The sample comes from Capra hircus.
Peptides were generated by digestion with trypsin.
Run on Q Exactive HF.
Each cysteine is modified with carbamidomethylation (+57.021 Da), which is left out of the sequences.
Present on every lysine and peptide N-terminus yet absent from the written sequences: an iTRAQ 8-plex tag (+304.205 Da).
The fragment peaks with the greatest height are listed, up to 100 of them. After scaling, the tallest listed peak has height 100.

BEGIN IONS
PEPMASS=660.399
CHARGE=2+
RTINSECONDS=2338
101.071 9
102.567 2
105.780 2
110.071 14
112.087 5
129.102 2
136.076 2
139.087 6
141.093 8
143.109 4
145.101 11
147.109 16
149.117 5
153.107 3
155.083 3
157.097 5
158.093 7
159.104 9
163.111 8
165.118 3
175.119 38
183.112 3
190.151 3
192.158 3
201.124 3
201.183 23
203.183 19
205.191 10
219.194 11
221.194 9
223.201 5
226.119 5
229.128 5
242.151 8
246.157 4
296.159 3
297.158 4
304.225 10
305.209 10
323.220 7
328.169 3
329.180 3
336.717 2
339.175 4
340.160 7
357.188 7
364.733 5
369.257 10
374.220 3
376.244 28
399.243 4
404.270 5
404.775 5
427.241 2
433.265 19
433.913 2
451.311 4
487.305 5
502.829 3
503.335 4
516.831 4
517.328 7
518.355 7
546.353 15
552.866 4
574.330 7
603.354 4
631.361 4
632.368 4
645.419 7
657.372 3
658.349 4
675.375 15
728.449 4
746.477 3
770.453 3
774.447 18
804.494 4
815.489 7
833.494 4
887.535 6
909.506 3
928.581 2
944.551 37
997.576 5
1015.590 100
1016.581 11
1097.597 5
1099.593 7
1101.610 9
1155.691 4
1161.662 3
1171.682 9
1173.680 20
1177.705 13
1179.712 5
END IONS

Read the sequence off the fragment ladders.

The precursor, m/z 660.399 with charge state 2+, has neutral mass 1318.783 Da.

y series (read from the C-terminus; start 19.018, water plus a proton):
y1 175.119: +156.101 = R
y2 246.157: +71.038 = A
y3 374.220: +128.063 = Q
y4 487.305: +113.085 = L/I
y5 574.330: +87.025 = S
y6 675.375: +101.045 = T
y7 774.447: +99.072 = V
y8 887.535: +113.088 = L/I
y9 944.551: +57.016 = G
Spacing between the final y ion and MH+: 375.24 = A with the terminal +304.21

Series: b; read from: N-terminus; start: a proton (1.007):
b1 376.244: +375.237 = A with the terminal +304.21
b2 433.265: +57.021 = G
b3 546.353: +113.088 = L/I
b4 645.419: +99.066 = V
b5 746.477: +101.058 = T
b6 833.494: +87.017 = S

Result: AGIVTSLQAR, 1318.788 Da (calculated). The ladders do not distinguish L from I.

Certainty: firm, 99%
Matched peaks: imm(Q) = 101.071, imm(R-NH3) = 112.087, y1-NH3 = 158.093, y1 = 175.119, y2-NH3 = 229.128, y2 = 246.157, internal SLQ = 329.180, y3-NH3 = 357.188, y3 = 374.220, b1 = 376.244, b2 = 433.265, y4 = 487.305, a3 = 518.355, b3 = 546.353, y5 = 574.330, b4 = 645.419, y6-H2O = 657.372, y6-NH3 = 658.349, y6 = 675.375, b5-H2O = 728.449, b5 = 746.477, y7 = 774.447, b6-H2O = 815.489, b6 = 833.494, y8 = 887.535, b7-H2O = 928.581, y9 = 944.551